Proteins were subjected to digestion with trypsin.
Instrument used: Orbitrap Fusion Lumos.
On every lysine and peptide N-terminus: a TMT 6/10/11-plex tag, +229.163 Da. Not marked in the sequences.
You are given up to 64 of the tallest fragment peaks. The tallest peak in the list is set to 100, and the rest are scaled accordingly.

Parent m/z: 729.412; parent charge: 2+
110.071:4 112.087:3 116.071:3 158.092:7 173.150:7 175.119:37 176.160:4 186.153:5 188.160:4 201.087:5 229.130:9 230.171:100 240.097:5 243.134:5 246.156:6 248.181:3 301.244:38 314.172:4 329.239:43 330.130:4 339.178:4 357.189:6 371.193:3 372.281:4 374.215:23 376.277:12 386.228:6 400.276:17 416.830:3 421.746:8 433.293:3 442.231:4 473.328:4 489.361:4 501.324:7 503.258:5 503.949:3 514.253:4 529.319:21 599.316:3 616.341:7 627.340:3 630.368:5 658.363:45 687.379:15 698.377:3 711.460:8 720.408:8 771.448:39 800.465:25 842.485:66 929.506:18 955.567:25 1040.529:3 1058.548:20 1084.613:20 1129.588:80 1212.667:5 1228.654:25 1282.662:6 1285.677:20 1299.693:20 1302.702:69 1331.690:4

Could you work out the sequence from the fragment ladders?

Precursor m/z 729.412, charge 2+, neutral mass 1456.809 Da.

y ladder, read from the C-terminal end, beginning with water plus a proton (19.018):
y1 175.119: +156.101 = R
y2 246.156: +71.037 = A
y3 374.215: +128.059 = Q
y4 503.258: +129.043 = E
y5 616.341: +113.083 = L/I
y6 687.379: +71.038 = A
y7 800.465: +113.086 = L/I
y8 929.506: +129.041 = E
y9 1058.548: +129.042 = E
y10 1129.588: +71.040 = A
MH+ minus the last y ion: 328.23 = V with the terminal +229.16

b ladder (N-terminus first), start = proton (1.007):
b1 329.239: +328.232 = V with the terminal +229.16
b2 400.276: +71.037 = A
b3 529.319: +129.043 = E
b4 658.363: +129.044 = E
b5 771.448: +113.085 = L/I
b6 842.485: +71.037 = A
b7 955.567: +113.082 = L/I
b8 1084.613: +129.046 = E
b9 1212.667: +128.054 = Q
Subtract the last b ion from the whole peptide (MH+, less water): 227.14 = perhaps A + R, or L/I + N, or Q + V (order unknown)

The matched peptide reads VAEELALEQAR and has a calculated mass of 1456.809 Da. Caveat: nothing in these steps tells L from I.

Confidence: 99%
Annotated peaks: 230.171 (cleaved tag), 1129.588 (y10), 842.485 (b6), 658.363 (b4), 329.239 (b1), 771.448 (b5), 301.244 (a1), 175.119 (y1), 955.567 (b7), 800.465 (y7), 374.215 (y3), 529.319 (b3), 1084.613 (b8), 1058.548 (y9), 929.506 (y8), 400.276 (b2), 687.379 (y6), 229.130 (y2-NH3), 720.408 (p-H2O^2+), 501.324 (a3), 158.092 (y1-NH3), 616.341 (y5), 246.156 (y2), 357.189 (y3-NH3), 630.368 (a4), 503.258 (y4), 1212.667 (b9), 243.134 (int(EL)), 201.087 (int(AE)), 442.231 (int(ALEQ)), 314.172 (int(ELA)), 372.281 (a2), 330.130 (int(AEE)), 112.087 (Imm-R-NH3), 599.316 (y5-NH3), 371.193 (int(LEQ)), 1040.529 (y9-H2O)